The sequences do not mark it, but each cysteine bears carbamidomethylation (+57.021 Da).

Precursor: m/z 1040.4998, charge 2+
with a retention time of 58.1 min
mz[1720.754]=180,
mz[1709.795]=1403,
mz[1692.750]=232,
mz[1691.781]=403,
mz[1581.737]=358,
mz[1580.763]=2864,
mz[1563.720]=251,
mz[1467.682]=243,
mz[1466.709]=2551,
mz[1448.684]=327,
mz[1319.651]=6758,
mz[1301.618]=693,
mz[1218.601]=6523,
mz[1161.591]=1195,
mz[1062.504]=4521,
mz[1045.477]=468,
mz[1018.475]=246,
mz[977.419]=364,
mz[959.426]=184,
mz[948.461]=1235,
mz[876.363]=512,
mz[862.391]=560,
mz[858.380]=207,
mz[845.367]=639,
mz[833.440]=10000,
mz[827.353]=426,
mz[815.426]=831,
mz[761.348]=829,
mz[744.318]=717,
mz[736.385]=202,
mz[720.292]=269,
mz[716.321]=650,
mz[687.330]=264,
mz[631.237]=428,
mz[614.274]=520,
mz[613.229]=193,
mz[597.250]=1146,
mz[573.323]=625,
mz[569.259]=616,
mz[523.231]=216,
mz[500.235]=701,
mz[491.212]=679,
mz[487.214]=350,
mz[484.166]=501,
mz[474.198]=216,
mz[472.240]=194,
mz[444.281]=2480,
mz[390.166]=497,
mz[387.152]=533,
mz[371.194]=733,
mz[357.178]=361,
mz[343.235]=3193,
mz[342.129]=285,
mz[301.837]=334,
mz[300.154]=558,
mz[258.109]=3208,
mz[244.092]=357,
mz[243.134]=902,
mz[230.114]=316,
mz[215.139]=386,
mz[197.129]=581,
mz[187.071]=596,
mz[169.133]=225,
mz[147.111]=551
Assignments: 147.111 = y1 | 343.235 = y3 | 444.281 = y4 | 573.323 = y5 | 736.385 = y6 | 833.440 = y7 | 948.461 = y8 | 1062.504 = y9 | 1161.591 = y10 | 1218.601 = y11 | 1319.651 = y12 | 1466.709 = y13 | 1580.763 = y14 | 1709.795 = y15 | 258.109 = b3 | 371.194 = b4 | 500.235 = b5 | 614.274 = b6 | 761.348 = b7 | 862.391 = b8 | 1018.475 = b10 | 815.426 = y7-H2O | 1045.477 = y9-NH3 | 1301.618 = y12-H2O | 1448.684 = y13-H2O | 1563.720 = y14-NH3 | 1691.781 = y15-H2O | 1692.750 = y15-NH3 | 597.250 = b6-NH3 | 744.318 = b7-NH3 | 845.367 = b8-NH3 | 1720.754 = b16-NH3 | 230.114 = a3 | 472.240 = a5 | 169.133 = internal-PV-CO | 187.071 = internal-GE | 197.129 = internal-PV | 215.139 = internal-EI-CO | 243.134 = internal-EI | 244.092 = internal-EN | 300.154 = internal-GEI | 357.178 = internal-IEN | 390.166 = internal-PYE | 491.212 = internal-PYET | 687.330 = internal-PYETPV
Potential peptides:
1) AGEIENFTGVNDPYETPVK (99%)
Elemental formula: C92H138N22O33
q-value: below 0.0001
Source protein: Sulfate adenylyltransferase (MET3, A0A8S8ZFK8)
Position in protein: 523-541
Neutral mass: 2078.985 Da
Order taken from the database: A1-E3, P17-V18

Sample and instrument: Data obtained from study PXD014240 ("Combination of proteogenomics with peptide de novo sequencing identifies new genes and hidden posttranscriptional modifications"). The sample was sourced from Sordaria macrospora. Sample details: strain: R19027 (wild type); genotype: wild type; genome: PRJNA391581; material: mycelium; time: 7 days; medium: BMM liquid medium; method: trypsin digestion, pH 8. For digestion, trypsin was used.